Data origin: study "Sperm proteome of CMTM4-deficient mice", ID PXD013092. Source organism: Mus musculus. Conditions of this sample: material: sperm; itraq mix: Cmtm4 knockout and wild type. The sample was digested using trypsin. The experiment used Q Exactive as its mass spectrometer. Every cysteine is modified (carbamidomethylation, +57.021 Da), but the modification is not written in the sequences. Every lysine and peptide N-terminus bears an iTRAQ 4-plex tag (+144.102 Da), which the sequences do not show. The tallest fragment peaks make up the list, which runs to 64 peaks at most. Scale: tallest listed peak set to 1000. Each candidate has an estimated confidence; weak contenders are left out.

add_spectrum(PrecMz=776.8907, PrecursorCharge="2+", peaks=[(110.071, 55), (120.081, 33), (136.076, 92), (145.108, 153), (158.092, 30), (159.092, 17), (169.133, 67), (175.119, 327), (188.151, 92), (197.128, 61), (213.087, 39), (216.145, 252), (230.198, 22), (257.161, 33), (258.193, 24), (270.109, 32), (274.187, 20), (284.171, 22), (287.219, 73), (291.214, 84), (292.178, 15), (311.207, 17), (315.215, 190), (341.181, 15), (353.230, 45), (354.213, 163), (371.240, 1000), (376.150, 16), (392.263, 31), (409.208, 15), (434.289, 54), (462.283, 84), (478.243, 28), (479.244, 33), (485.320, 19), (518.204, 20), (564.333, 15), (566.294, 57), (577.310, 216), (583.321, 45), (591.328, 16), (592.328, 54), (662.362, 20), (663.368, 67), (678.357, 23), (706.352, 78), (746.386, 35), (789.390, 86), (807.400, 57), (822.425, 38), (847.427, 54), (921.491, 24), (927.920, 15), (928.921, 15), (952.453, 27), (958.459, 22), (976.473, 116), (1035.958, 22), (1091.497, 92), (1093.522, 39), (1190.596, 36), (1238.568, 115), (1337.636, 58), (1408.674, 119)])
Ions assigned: {"371.240": "y3", "175.119": "y1", "216.145": "b1", "577.310": "b4", "315.215": "b2", "354.213": "y3-NH3", "145.108": "cleaved tag", "976.473": "y8", "1238.568": "y10", "188.151": "a1", "136.076": "imm(Y)", "1091.497": "y9", "789.390": "b6-H2O", "462.283": "b3", "706.352": "b5", "287.219": "a2", "169.133": "internal-PV-CO", "197.128": "internal-PV", "1337.636": "y11", "807.400": "b6", "566.294": "y5-NH3", "847.427": "y7", "434.289": "a3", "353.230": "y3-H2O", "583.321": "y5", "213.087": "internal-PD", "746.386": "y6", "120.081": "imm(F)", "257.161": "y2-NH3", "158.092": "y1-NH3", "952.453": "b7-H2O", "678.357": "a5", "958.459": "y8-H2O", "274.187": "y2", "376.150": "internal-YPD", "409.208": "internal-PDPV"}
Best match: AVFDETYPDPVR (prob. 0.99)
Modifications: only the fixed ones
Precursor error: -1.5 ppm
Matched intensity: 81%
Backbone bonds with an ion: 10 of 11
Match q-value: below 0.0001
Protein's organism: Mus musculus
Residues whose order the peaks leave open: P8-D9